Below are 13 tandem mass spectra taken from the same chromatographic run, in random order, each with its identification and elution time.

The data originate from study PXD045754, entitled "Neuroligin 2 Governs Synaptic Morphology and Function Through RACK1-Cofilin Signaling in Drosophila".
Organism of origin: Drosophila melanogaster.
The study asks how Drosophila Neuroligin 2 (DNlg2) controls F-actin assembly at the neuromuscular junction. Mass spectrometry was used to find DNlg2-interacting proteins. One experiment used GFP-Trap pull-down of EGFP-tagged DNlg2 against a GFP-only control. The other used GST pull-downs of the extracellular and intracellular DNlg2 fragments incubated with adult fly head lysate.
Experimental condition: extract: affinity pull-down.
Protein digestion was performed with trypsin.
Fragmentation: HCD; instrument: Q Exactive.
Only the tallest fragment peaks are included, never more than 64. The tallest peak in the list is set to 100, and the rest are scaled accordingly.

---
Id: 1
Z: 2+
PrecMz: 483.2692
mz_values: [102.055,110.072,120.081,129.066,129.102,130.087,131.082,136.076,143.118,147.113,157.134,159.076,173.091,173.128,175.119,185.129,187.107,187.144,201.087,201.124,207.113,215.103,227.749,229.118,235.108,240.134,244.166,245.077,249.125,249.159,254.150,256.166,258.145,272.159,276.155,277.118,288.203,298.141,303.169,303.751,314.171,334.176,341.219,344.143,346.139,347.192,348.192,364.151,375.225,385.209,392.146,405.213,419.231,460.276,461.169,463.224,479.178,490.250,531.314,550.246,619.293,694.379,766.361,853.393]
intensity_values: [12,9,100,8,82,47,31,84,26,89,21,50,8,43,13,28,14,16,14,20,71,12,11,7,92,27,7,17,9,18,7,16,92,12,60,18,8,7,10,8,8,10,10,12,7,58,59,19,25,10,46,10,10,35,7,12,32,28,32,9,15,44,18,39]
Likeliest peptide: TGIYALAEK
Confidence in the match: 99%
Alternative assignments: none found
Peaks accounted for: 102.06 imm E, 129.10 y1-18, 130.09 y1-17, 131.08 a2, 136.08 imm Y, 147.11 y1, 159.08 b2, 244.17 a3, 254.15 b3-18, 256.17 internal ALA, 258.15 y2-18, 272.16 b3, 276.16 y2, 314.17 internal LAE, 334.18 internal GIY, 347.19 y3, 385.21 internal ALAE, 405.21 internal GIYA, 419.23 internal YALA, 460.28 y4, 531.31 y5, 694.38 y6
Looks chimeric with: ISFEDVEK (2+), giving 201.12 b2, 348.19 b3, 375.23 y3, 490.25 y4, 619.29 y5, 766.36 y6, 853.39 y7
Retention time: 41.4 min

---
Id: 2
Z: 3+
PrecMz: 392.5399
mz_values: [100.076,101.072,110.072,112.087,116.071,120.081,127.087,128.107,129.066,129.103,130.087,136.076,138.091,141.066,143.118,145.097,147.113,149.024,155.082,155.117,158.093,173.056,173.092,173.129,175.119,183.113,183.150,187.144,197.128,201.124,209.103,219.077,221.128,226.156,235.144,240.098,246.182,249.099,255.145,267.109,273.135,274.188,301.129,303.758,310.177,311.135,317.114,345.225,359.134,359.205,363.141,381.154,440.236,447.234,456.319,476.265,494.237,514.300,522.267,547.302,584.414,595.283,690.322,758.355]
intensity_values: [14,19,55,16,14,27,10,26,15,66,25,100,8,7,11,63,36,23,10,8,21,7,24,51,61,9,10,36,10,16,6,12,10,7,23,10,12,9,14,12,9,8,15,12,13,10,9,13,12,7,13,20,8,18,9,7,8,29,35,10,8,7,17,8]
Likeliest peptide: VTATLNEHYK
Confidence in the match: 99%
Alternative assignments: none found
Peaks accounted for: 110.07 imm H, 129.10 y1-18, 130.09 y1-17, 136.08 imm Y, 147.11 y1, 173.13 a2, 183.11 b2-18, 201.12 b2, 310.18 y2, 363.14 internal NEH-18, 381.15 internal NEH, 447.23 y3, 494.24 internal LNEH, 690.32 y5
Retention time: 25.1 min

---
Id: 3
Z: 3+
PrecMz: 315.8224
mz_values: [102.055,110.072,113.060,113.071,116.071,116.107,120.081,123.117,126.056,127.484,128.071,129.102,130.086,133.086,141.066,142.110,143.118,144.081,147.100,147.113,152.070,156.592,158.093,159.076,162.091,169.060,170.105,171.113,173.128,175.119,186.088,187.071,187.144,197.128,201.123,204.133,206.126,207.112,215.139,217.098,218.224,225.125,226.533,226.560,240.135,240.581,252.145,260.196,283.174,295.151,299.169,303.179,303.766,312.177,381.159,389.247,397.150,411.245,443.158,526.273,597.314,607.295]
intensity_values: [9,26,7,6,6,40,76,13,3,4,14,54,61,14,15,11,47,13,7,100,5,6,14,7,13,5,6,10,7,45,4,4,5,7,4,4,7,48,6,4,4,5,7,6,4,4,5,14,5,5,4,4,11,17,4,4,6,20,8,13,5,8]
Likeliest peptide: SFNADVHR
Confidence in the match: 98%
Alternative assignments: none found
Peaks accounted for: 110.07 imm H, 120.08 imm F, 156.59 y2^2, 158.09 y1-17, 175.12 y1, 206.13 y3^2, 207.11 a2, 217.10 b2-18, 295.15 y2-17, 312.18 y2, 411.25 y3, 526.27 y4, 597.31 y5
Retention time: 20.6 min

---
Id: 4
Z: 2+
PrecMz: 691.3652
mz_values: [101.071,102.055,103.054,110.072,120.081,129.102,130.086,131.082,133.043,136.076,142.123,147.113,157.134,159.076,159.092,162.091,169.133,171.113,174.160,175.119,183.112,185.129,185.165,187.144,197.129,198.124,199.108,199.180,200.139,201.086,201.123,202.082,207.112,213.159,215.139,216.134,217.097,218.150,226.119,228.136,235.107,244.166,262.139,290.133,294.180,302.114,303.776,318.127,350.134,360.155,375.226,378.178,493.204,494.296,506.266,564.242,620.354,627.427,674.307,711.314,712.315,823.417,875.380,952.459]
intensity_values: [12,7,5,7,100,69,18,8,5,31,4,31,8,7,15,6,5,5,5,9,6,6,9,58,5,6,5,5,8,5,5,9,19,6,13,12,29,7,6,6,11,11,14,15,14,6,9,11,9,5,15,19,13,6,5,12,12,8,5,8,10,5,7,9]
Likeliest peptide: TISKEEAESLFK
Confidence in the match: 99%
Alternative assignments: none found
Peaks accounted for: 102.06 imm E, 120.08 imm F, 129.10 y1-18, 130.09 y1-17, 147.11 y1, 187.14 a2, 197.13 b2-18, 215.14 b2, 294.18 y2, 494.30 y4, 823.42 y7, 952.46 y8
Looks chimeric with: FSASNYFADC(cam)AK (2+), giving 218.15 y2, 235.11 b2, 378.18 y3, 493.20 y4, 564.24 y5, 711.31 y6
Retention time: 46.1 min

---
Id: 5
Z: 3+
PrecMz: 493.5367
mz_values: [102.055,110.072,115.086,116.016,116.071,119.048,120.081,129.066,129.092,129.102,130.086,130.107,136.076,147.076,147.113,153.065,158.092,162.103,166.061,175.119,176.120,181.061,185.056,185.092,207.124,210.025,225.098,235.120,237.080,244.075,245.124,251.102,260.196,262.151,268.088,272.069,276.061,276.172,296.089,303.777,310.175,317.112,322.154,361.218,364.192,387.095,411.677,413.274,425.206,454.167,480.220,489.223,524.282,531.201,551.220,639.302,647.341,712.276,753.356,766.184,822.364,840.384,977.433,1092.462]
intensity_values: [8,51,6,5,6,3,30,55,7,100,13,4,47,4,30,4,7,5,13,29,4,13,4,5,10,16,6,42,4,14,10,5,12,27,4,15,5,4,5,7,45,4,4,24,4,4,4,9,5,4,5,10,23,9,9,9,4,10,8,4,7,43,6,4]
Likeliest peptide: EC(cam)DPHSNDYVSR
Confidence in the match: 99%
Alternative assignments: none found
Peaks accounted for: 102.06 a1, 110.07 imm H, 136.08 imm Y, 158.09 y1-17, 175.12 y1, 176.12 y1 M+1, 245.12 y2-17, 262.15 y2, 272.07 b2-18, 361.22 y3, 387.10 b3-18, 454.17 internal HSND, 480.22 y8-18^2, 489.22 y8^2, 524.28 y4, 551.22 internal PHSND, 639.30 y5, 753.36 y6, 822.36 y7-18, 840.38 y7, 977.43 y8
Retention time: 16.0 min

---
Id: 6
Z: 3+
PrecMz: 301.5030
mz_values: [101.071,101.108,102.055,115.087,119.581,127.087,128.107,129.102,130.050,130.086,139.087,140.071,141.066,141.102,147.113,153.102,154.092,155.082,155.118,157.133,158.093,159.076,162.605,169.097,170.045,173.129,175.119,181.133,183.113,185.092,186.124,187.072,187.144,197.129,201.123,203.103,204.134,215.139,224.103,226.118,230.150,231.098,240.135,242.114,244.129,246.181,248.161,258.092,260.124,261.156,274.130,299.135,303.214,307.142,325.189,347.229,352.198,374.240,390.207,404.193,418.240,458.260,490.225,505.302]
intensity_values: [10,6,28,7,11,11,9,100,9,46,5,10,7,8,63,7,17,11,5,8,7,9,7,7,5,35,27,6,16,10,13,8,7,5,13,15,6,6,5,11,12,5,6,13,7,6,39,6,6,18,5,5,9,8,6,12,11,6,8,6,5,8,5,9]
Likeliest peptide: KGPSGEVTK
Confidence in the match: 99%
Alternative assignments: none found
Peaks accounted for: 101.11 a1, 102.06 imm E, 129.10 y1-18, 130.09 y1-17, 147.11 y1, 169.10 b2-17, 186.12 b2, 224.10 internal GPS-18, 230.15 y2-18, 242.11 internal GPS, 248.16 y2, 299.14 internal GPSG, 347.23 y3, 352.20 b4-18, 458.26 y4-18
Retention time: 9.9 min

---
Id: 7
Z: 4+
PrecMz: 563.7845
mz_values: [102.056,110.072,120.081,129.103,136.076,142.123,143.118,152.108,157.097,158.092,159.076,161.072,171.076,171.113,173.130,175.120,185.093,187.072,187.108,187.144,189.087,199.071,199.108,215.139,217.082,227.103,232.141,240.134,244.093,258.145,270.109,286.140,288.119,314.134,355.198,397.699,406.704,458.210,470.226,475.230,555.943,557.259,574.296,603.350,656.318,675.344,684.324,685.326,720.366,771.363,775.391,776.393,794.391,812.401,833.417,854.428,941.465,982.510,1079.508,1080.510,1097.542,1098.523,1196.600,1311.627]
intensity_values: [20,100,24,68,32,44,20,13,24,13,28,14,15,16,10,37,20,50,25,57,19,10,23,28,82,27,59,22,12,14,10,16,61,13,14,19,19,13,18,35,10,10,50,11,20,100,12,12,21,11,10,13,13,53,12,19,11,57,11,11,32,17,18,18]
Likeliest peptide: ITDAVSPEKDVDGLHTVNEGR
Confidence in the match: 99%
Alternative assignments: none found
Peaks accounted for: 102.06 imm E, 110.07 imm H, 143.12 internal AV-28, 157.10 internal SP-28, 158.09 y1-17, 159.08 internal DA-28, 171.11 internal AV, 175.12 y1, 185.09 internal SP, 187.07 internal DA, 187.11 internal VS, 187.14 a2, 189.09 internal TD-28, 199.07 internal TD-18, 199.11 internal PE-28, 215.14 b2, 217.08 internal TD, 227.10 internal PE, 232.14 y2, 240.13 internal EK-18, 244.09 internal NE, 258.15 internal EK, 270.11 internal TDA-18, 286.14 internal DAV, 288.12 internal TDA, 314.13 internal SPE, 355.20 internal PEK, 397.70 y7-18^2, 406.70 y7^2, 470.23 internal PEKD, 475.23 y4, 555.94 y15^3, 557.26 y5-17, 574.30 y5, 656.32 y12^2, 675.34 y6, 684.32 internal PEKDVD, 720.37 y13^2, 794.39 y7-18, 812.40 y7, 833.42 y15^2, 982.51 y9, 1079.51 y10-18, 1080.51 y10-17, 1097.54 y10, 1196.60 y11, 1311.63 y12
Retention time: 37.0 min

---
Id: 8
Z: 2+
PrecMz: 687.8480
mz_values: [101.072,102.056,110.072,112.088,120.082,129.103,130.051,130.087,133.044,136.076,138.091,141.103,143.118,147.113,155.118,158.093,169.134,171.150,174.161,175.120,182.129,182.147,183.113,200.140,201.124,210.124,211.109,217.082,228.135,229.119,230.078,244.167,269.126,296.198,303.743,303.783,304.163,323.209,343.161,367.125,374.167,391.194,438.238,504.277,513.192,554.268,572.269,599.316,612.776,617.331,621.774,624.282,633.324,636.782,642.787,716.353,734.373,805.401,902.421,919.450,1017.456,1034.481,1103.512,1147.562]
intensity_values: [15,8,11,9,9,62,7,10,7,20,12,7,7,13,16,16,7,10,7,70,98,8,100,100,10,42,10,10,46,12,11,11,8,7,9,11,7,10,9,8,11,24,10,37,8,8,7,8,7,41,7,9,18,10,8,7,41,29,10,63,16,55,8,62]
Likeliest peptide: QVIDNATEISER
Confidence in the match: 99%
Alternative assignments: none found
Peaks accounted for: 101.07 a1, 102.06 imm E, 112.09 imm R-17, 158.09 y1-17, 175.12 y1, 183.11 internal IS-18, 200.14 a2, 201.12 internal IS, 210.12 b2-18, 211.11 b2-17, 217.08 internal SE, 228.14 b2, 229.12 internal ID, 230.08 internal DN, 304.16 y2, 323.21 b3-18, 343.16 internal IDN, 374.17 y3-17, 391.19 y3, 438.24 b4-18, 504.28 y4, 633.32 y5, 716.35 y6-18, 734.37 y6, 805.40 y7, 902.42 y8-17, 919.45 y8, 1017.46 y9-17, 1034.48 y9, 1147.56 y10
Retention time: 32.7 min

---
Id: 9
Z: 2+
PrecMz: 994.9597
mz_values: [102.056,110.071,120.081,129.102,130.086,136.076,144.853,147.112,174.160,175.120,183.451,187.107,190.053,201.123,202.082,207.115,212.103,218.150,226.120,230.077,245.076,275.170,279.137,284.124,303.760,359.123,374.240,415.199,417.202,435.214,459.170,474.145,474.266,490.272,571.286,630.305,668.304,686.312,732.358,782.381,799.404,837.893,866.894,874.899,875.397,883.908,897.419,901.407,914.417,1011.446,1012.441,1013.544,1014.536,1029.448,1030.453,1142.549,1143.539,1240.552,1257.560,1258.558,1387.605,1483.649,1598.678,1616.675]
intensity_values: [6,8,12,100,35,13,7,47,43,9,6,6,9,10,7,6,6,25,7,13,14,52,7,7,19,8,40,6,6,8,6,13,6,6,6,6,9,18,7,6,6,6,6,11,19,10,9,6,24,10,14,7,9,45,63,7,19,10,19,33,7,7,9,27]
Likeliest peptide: EGLRDDLDDIDENDVGAK
Confidence in the match: 99%
Alternative assignments: none found
Peaks accounted for: 102.06 a1, 129.10 y1-18, 130.09 y1-17, 147.11 y1, 201.12 y2-17, 218.15 y2, 275.17 y3, 359.12 internal DEN, 374.24 y4, 459.17 internal DDLD, 474.15 internal DEND, 571.29 b5, 668.30 b6-18, 686.31 b6, 732.36 y7, 782.38 b7-17, 799.40 b7, 914.42 b8, 1011.45 b9-18, 1012.44 b9-17, 1029.45 b9, 1142.55 b10, 1240.55 b11-17, 1257.56 b11
Retention time: 45.0 min

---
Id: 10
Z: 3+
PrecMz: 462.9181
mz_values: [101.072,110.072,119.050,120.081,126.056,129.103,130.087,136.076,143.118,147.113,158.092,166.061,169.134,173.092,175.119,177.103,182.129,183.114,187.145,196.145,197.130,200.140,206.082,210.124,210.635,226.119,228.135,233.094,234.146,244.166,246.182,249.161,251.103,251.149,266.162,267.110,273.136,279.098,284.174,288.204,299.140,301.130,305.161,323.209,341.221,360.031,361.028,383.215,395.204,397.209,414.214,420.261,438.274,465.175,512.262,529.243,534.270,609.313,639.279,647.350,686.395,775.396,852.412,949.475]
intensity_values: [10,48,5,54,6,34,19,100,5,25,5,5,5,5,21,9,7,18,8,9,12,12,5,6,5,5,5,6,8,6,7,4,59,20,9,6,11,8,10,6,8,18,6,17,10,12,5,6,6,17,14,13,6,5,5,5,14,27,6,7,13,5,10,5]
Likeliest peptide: QVLPPPVQDEHK
Confidence in the match: 99%
Alternative assignments: none found
Peaks accounted for: 101.07 a1, 110.07 imm H, 129.10 y1-18, 130.09 y1-17, 147.11 y1, 200.14 a2, 210.12 b2-18, 228.14 b2, 266.16 y2-18, 284.17 y2, 323.21 b3-18, 341.22 b3, 395.20 y3-18, 420.26 b4-18, 438.27 b4, 639.28 y5-17, 852.41 y7, 949.48 y8
Retention time: 29.5 min

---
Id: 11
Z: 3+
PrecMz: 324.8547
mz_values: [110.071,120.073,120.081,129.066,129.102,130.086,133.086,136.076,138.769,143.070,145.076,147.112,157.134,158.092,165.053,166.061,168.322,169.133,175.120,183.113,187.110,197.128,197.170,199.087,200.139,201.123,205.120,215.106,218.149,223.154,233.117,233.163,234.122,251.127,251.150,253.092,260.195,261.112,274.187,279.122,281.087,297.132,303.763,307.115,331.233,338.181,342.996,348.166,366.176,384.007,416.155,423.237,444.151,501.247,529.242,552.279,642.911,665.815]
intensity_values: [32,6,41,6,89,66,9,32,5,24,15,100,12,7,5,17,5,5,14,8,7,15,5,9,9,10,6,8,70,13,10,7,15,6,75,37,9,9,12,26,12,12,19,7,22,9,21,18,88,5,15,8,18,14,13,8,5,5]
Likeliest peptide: LHDYLIAK
Confidence in the match: 99%
Alternative assignments: none found
Peaks accounted for: 110.07 imm H, 129.10 y1-18, 130.09 y1-17, 136.08 imm Y, 147.11 y1, 200.14 y2-18, 201.12 y2-17, 218.15 y2, 223.15 a2, 251.15 b2, 253.09 internal HD, 331.23 y3, 338.18 a3, 348.17 b3-18, 366.18 b3, 416.16 internal HDY, 501.25 a4, 529.24 b4
Retention time: 41.0 min

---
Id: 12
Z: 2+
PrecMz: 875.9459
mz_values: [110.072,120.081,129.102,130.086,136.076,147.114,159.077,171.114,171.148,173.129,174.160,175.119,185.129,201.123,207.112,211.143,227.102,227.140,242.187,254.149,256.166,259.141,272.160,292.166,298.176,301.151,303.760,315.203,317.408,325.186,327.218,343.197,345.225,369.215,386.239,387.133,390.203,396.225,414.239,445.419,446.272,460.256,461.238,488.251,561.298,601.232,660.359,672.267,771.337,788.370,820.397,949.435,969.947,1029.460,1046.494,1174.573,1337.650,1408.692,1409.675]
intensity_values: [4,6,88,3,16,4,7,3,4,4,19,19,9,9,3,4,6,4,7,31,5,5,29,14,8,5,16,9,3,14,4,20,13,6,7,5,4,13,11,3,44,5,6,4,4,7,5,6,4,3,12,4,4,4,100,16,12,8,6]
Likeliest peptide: ASLAAYKPEC(cam)VDAVTR
Confidence in the match: 99%
Alternative assignments: none found
Peaks accounted for: 136.08 imm Y, 159.08 b2, 171.11 internal AV, 173.13 internal SL-28, 175.12 y1, 185.13 internal LA, 201.12 internal SL, 227.10 internal PE, 254.15 b3-18, 256.17 internal LAA, 259.14 y2-17, 272.16 b3, 292.17 internal YK, 315.20 a4, 325.19 b4-18, 343.20 b4, 386.24 a5, 387.13 internal PEC(cam), 396.23 b5-18, 414.24 b5, 446.27 y4, 460.26 internal AYKP, 561.30 y5, 660.36 y6, 672.27 internal PEC(cam)VDA, 820.40 y7, 949.44 y8, 1029.46 y9-17, 1046.49 y9, 1174.57 y10, 1337.65 y11, 1408.69 y12
Retention time: 39.9 min

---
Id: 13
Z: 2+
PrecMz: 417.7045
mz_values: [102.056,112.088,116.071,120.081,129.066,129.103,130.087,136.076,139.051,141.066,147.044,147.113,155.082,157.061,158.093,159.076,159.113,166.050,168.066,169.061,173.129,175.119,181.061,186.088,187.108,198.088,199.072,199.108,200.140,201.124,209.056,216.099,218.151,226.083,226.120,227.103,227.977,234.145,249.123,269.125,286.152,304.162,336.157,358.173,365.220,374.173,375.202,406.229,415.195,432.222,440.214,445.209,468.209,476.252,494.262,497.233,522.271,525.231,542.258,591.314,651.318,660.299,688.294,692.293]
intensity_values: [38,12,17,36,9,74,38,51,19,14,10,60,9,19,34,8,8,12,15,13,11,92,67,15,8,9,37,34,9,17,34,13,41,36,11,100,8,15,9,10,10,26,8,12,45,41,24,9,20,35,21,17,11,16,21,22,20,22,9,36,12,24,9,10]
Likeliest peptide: ENPEFAK
Confidence in the match: 99%
Alternative assignments: none found
Peaks accounted for: 102.06 a1, 120.08 imm F, 129.10 y1-18, 130.09 y1-17, 147.11 y1, 200.14 y2-18, 201.12 y2-17, 216.10 a2, 218.15 y2, 226.08 b2-18, 365.22 y3, 374.17 internal PEF, 445.21 internal PEFA, 476.25 y4-18, 494.26 y4, 591.31 y5, 660.30 a6, 688.29 b6
Retention time: 18.9 min